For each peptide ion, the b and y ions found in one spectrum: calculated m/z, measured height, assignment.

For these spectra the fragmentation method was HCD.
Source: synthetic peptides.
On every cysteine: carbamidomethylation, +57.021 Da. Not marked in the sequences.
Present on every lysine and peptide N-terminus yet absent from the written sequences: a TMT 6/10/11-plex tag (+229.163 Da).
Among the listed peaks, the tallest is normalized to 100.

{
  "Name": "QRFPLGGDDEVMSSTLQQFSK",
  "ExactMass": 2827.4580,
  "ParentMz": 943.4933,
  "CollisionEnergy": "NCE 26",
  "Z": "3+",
  "mass_to_charge": [376.276, 463.308, 610.376, 722.375, 738.435, 866.493, 925.451, 981.993, 1046.023, 1110.052],
  "y": [100, 100, 100, 100, 100, 100, 100, 100, 100, 100],
  "assignment": ["y1", "y2", "y3", "b11 2+", "y4", "y5", "b15 2+", "b16 2+", "b17 2+", "b18 2+"]
}

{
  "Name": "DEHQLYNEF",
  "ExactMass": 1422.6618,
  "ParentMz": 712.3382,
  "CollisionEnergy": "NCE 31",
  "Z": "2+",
  "mass_to_charge": [166.086, 295.129, 345.197, 370.182, 409.172, 426.724, 474.240, 508.256, 565.277, 611.299, 629.799, 739.357, 852.441, 1015.505, 1129.548],
  "y": [2, 1, 6, 100, 2, 47, 10, 14, 20, 43, 15, 37, 25, 9, 4],
  "assignment": ["y1", "y2", "b1", "b4 2+", "y3", "b5 2+", "b2", "b6 2+", "b7 2+", "b3", "b8 2+", "b4", "b5", "b6", "b7"]
}

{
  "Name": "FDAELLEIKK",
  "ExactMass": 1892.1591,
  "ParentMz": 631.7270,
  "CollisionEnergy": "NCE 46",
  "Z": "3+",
  "mass_to_charge": [367.270, 376.276, 377.239, 423.812, 488.334, 492.266, 544.876, 563.303, 601.418, 665.939, 692.345, 701.458, 733.534, 758.971, 759.453, 805.429, 846.618, 918.513, 975.660, 1047.556, 1088.744, 1160.640, 1201.828],
  "y": [3, 46, 18, 14, 6, 86, 6, 30, 5, 2, 100, 3, 17, 2, 2, 59, 9, 27, 10, 33, 7, 7, 3],
  "assignment": ["y2 2+", "y1", "b1", "y3 2+", "y4 2+", "b2", "y5 2+", "b3", "y6 2+", "y7 2+", "b4", "y8 2+", "y2", "y9 2+", "b9 2+", "b5", "y3", "b6", "y4", "b7", "y5", "b8", "y6"]
}

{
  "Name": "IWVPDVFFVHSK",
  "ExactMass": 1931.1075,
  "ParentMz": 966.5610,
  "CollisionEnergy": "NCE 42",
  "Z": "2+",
  "mass_to_charge": [343.254, 376.276, 463.308, 529.334, 600.367, 628.402, 699.435, 840.482, 846.503, 939.550, 993.572, 1086.619, 1092.640, 1304.720],
  "y": [100, 22, 39, 83, 46, 36, 11, 14, 8, 6, 5, 5, 4, 9],
  "assignment": ["b1", "y1", "y2", "b2", "y3", "b3", "y4", "b5", "y5", "b6", "y6", "b7", "y7", "y9"]
}

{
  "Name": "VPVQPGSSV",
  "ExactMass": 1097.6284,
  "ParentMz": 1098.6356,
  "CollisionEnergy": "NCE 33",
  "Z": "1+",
  "mass_to_charge": [205.118, 292.150, 329.239, 349.172, 426.291, 446.225, 525.360, 574.283, 653.418, 770.404, 807.493, 894.525, 981.557],
  "y": [1, 2, 100, 1, 8, 84, 28, 7, 59, 17, 2, 3, 2],
  "assignment": ["y2", "y3", "b1", "y4", "b2", "y5", "b3", "y6", "b4", "y8", "b6", "b7", "b8"]
}

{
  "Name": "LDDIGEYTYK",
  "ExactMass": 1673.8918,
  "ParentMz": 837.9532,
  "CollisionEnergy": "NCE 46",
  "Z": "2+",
  "mass_to_charge": [343.254, 376.276, 458.281, 539.339, 573.308, 640.387, 686.392, 743.414, 803.450, 872.456, 989.514, 1035.520],
  "y": [17, 21, 41, 11, 100, 7, 8, 14, 3, 12, 2, 2],
  "assignment": ["b1", "y1", "b2", "y2", "b3", "y3", "b4", "b5", "y4", "b6", "y6", "b7"]
}

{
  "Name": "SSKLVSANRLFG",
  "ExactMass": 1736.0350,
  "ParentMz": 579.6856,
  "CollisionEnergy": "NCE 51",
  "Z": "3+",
  "mass_to_charge": [223.108, 317.202, 381.250, 404.234, 432.240, 437.792, 487.326, 492.293, 530.842, 566.361, 623.382, 677.373, 761.492, 764.405, 863.473, 874.576, 976.557],
  "y": [34, 46, 98, 33, 3, 100, 57, 15, 53, 7, 17, 12, 8, 24, 12, 7, 12],
  "assignment": ["y2", "b1", "b3 2+", "b2", "y8 2+", "b4 2+", "b5 2+", "y4", "b6 2+", "b7 2+", "b8 2+", "y6", "b3", "y7", "y8", "b4", "y9"]
}

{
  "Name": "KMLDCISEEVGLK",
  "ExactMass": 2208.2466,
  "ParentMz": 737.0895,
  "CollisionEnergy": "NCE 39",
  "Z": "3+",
  "mass_to_charge": [294.218, 359.738, 376.276, 416.280, 473.793, 489.360, 546.381, 553.809, 587.428, 610.351, 645.450, 653.867, 718.388, 774.492, 782.909, 831.553, 860.954, 903.535, 946.580, 990.567, 1103.651, 1106.610, 1219.694, 1263.682],
  "y": [5, 10, 47, 9, 100, 15, 74, 61, 6, 23, 28, 24, 24, 14, 30, 2, 4, 7, 9, 18, 2, 5, 1, 3],
  "assignment": ["b1 2+", "b2 2+", "y1", "b3 2+", "b4 2+", "y2", "y3", "b5 2+", "b1", "b6 2+", "y4", "b7 2+", "b8 2+", "y5", "b9 2+", "b3", "b11 2+", "y6", "b4", "y7", "y8", "b5", "b6", "y9"]
}

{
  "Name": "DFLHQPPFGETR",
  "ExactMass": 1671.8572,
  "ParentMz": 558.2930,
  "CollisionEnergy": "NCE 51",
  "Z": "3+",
  "mass_to_charge": [175.119, 276.167, 345.197, 371.708, 405.209, 462.231, 492.266, 605.350, 609.299, 706.352, 742.409, 803.405],
  "y": [17, 22, 100, 1, 1, 8, 96, 41, 12, 17, 2, 7],
  "assignment": ["y1", "y2", "b1", "b4 2+", "y3", "y4", "b2", "b3", "y5", "y6", "b4", "y7"]
}

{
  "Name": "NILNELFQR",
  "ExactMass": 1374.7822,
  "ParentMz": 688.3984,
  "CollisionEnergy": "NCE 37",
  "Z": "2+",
  "mass_to_charge": [175.119, 303.178, 344.213, 450.246, 457.297, 563.330, 570.381, 684.424, 692.373, 806.416, 813.467, 919.500, 926.551, 1032.584, 1073.619, 1201.678],
  "y": [54, 9, 64, 10, 48, 41, 36, 39, 9, 23, 100, 46, 55, 29, 25, 16],
  "assignment": ["y1", "y2", "b1", "y3", "b2", "y4", "b3", "b4", "y5", "y6", "b5", "y7", "b6", "y8", "b7", "b8"]
}

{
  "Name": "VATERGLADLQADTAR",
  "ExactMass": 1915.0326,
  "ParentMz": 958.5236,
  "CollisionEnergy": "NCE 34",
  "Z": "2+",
  "mass_to_charge": [175.119, 246.156, 329.239, 347.204, 400.276, 462.231, 501.323, 533.268, 571.822, 630.366, 643.844, 661.326, 692.393, 727.912, 774.410, 785.425, 786.467, 794.408, 835.949, 871.468, 889.437, 960.474, 1027.610, 1130.580, 1142.637, 1569.843, 1741.928],
  "y": [38, 7, 10, 100, 5, 4, 3, 3, 10, 10, 14, 3, 5, 3, 82, 17, 10, 3, 7, 13, 6, 3, 3, 10, 53, 22, 3],
  "assignment": ["y1", "y2", "b1", "y3", "b2", "y4", "b3", "y5", "b9 2+", "b4", "y12 2+", "y6", "b11 2+", "b12 2+", "y7", "b13 2+", "b5", "y15 2+", "b14 2+", "b15 2+", "y8", "y9", "b8", "y11", "b9", "b13", "b15"]
}

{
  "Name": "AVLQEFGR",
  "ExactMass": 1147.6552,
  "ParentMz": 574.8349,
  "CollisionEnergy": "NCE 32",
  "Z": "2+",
  "mass_to_charge": [175.119, 232.140, 301.207, 379.209, 400.276, 508.251, 513.360, 636.310, 641.418, 749.394, 770.461, 848.462, 917.529, 974.551],
  "y": [41, 4, 35, 80, 37, 7, 35, 12, 41, 28, 100, 38, 22, 25],
  "assignment": ["y1", "y2", "b1", "y3", "b2", "y4", "b3", "y5", "b4", "y6", "b5", "y7", "b6", "b7"]
}

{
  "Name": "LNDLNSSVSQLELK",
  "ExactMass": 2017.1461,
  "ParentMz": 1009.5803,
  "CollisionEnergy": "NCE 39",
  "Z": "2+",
  "mass_to_charge": [343.254, 376.276, 457.297, 489.360, 572.324, 618.402, 685.408, 731.486, 799.451, 859.545, 886.483, 946.577, 973.515, 1045.646, 1072.584, 1132.677, 1159.616, 1219.710, 1287.674, 1333.752, 1400.758, 1446.837, 1529.801, 1561.864, 1642.885, 1675.906],
  "y": [28, 65, 18, 43, 100, 23, 19, 18, 22, 6, 14, 22, 20, 5, 13, 6, 8, 8, 9, 7, 5, 5, 6, 1, 2, 3],
  "assignment": ["b1", "y1", "b2", "y2", "b3", "y3", "b4", "y4", "b5", "y5", "b6", "y6", "b7", "y7", "b8", "y8", "b9", "y9", "b10", "y10", "b11", "y11", "b12", "y12", "b13", "y13"]
}

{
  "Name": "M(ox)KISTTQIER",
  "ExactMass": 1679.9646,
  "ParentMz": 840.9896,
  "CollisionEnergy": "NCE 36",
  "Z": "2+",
  "mass_to_charge": [175.119, 304.162, 377.206, 417.246, 545.304, 632.870, 646.352, 652.890, 689.412, 734.464, 747.400, 753.934, 834.432, 947.516, 1264.734, 1304.774, 1506.860],
  "y": [100, 8, 4, 5, 11, 17, 17, 27, 9, 4, 15, 7, 25, 22, 4, 21, 8],
  "assignment": ["y1", "y2", "b1", "y3", "y4", "b7 2+", "y5", "y9 2+", "b8 2+", "b2", "y6", "b9 2+", "y7", "y8", "b7", "y9", "b9"]
}